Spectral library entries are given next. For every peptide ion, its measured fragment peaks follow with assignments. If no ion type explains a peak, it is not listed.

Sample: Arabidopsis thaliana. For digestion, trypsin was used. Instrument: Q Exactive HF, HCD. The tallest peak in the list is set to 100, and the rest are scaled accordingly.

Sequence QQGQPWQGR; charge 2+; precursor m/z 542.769
84.045[95%] = Imm-Q-NH3
101.071[35%] = a1
158.093[6%] = y1-NH3
175.119[14%] = y1
232.140[17%] = y2
239.114[22%] = b2-H2O
240.098[65%] = b2-NH3
296.137[5%] = b3-H2O
297.120[14%] = b3-NH3
314.146[7%] = b3
322.168[3%] = y5^2
360.200[13%] = y3
424.195[12%] = b4-H2O
533.762[11%] = precursor-H2O^2
546.280[14%] = y4
626.304[14%] = y5-NH3
643.332[100%] = y5
828.416[37%] = y7
Certainty: very high

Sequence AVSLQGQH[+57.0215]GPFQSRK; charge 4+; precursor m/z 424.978
129.102[2%] = y1-H2O
130.087[2%] = y1-NH3
143.118[70%] = a2
171.113[12%] = b2
173.129[100%] = int(SL-CO)
201.123[8%] = int(SL)
380.168[3%] = int(GQH[+57.0215])
390.249[7%] = y3
501.278[2%] = y4-NH3
507.269[3%] = y8^2
507.763[2%] = b10-H2O^2
518.305[9%] = y4
571.301[2%] = y9^2
599.808[16%] = y10^2
654.835[14%] = y11-H2O^2
655.324[35%] = y11-NH3^2
762.426[7%] = y6
819.446[10%] = y7
1013.519[3%] = y8
1014.506[2%] = b10-H2O
Certainty: high

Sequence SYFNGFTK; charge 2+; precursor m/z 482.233
84.081[5%] = Imm-K-NH3
87.056[12%] = Imm-N
120.081[29%] = Imm-F
129.103[9%] = y1-H2O
130.086[2%] = y1-NH3
136.076[34%] = Imm-Y
147.113[7%] = y1
172.072[2%] = int(NG)
205.097[1%] = int(GF)
223.108[100%] = a2
230.150[5%] = y2-H2O
248.161[14%] = y2
249.122[1%] = int(FT)
251.102[5%] = b2
262.118[7%] = int(FN)
306.146[1%] = int(GFT)
319.140[13%] = int(FNG)
395.229[3%] = y3
452.250[8%] = y4
549.269[3%] = y5-NH3
566.295[6%] = y5
696.343[1%] = y6-NH3
713.360[11%] = y6
Certainty: very high